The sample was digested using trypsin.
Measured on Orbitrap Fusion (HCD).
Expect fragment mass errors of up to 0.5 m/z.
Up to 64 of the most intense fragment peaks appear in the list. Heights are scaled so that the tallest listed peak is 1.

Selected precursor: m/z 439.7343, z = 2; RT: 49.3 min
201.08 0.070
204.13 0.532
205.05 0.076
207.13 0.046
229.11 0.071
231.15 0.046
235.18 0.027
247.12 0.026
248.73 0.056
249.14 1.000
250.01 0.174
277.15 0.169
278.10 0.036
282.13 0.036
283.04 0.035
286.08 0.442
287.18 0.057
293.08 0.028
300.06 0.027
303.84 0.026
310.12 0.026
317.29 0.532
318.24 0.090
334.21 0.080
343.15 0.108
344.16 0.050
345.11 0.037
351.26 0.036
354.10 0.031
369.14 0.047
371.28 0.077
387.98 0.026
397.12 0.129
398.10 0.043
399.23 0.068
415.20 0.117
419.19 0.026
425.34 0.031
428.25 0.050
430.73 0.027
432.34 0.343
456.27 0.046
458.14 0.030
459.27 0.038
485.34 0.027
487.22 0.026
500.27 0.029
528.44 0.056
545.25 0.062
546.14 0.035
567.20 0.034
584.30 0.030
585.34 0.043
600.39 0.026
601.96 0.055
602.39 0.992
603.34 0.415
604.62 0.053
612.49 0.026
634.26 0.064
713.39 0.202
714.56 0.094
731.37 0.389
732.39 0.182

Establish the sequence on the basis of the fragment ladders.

Neutral precursor mass: 877.454 Da, from m/z 439.7343 at charge 2+.

The y ladder begins at 19.018 (water plus a proton) and is read from the C-terminus:
y2 204.13: +185.11 = perhaps A + N, or G + K/Q (order unknown)
y3 317.29: +113.16 = L/I
y4 432.34: +115.05 = D
y6 602.39: +170.05 = perhaps A + V, or G + L/I (order unknown)
y7 731.37: +128.98 = E
Difference between MH+ and the last y ion: 147.09 = F

The b ions, taken from the N-terminus, build up from a proton (1.007):
b2 277.15: +276.14 = perhaps E + F, or E + M(+15.99), or L/I + Y (order unknown)
b3 334.21: +57.06 = G
b 732.39: +398.18 = a stretch of undetermined residues
Subtracting water and the last b ion from MH+: 128.06 = K/Q

Between the cleavages of b 334.21 and y 432.34, by the precursor mass: 112.92 = L/I
Between the cleavages of b 732.39 and y 204.13, by the precursor mass: 57.05 = G

The sequence assigned to this spectrum is FEGLDLGK, and its computed mass is 877.455 Da. The mass differences alone cannot distinguish L from I or K from Q.

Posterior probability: 99%
Ions assigned:
y2: 204.13
a2: 249.14
b2: 277.15
y3: 317.29
b3: 334.21
y4-NH3: 415.20
y4: 432.34
y6-NH3: 585.34
y6: 602.39
y6 13C: 603.34
y7-H2O: 713.39
y7-H2O 13C: 714.56
y7: 731.37
b7: 732.39